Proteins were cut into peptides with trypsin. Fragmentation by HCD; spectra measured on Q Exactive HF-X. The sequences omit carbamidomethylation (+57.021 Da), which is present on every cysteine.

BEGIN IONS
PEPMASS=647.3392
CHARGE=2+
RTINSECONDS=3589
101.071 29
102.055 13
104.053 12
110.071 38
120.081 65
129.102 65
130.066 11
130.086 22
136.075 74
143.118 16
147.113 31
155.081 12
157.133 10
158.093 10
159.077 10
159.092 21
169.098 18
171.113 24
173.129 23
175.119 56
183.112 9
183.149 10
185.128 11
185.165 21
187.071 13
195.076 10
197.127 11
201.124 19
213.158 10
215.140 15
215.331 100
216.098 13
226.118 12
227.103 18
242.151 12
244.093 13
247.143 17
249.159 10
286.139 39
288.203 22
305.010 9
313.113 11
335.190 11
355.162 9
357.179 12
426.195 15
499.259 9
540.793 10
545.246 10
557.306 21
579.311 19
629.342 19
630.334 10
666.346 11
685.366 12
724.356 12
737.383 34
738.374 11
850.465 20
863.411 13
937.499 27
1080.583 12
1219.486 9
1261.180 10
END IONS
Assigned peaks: y1 = 147.113, y3 = 335.190, y5 = 579.311, y6 = 666.346, y7 = 737.383, y8 = 850.465, y9 = 937.499, b2 = 171.113, b3 = 286.139, b4 = 357.179, y1-H2O = 129.102, y1-NH3 = 130.086, b5-H2O = 426.195, a2 = 143.118, internal-GDA = 244.093, immonium F = 120.081
Call: LGDASIASPFTSK (confident, 99%)
PTMs: none; Precursor error: +2.0 ppm; Share of listed intensity explained: 33%; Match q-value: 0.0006; Measured neutral mass: 1292.664 Da; Stretches of unproven order: L1-G2, P9-F10, T11-S12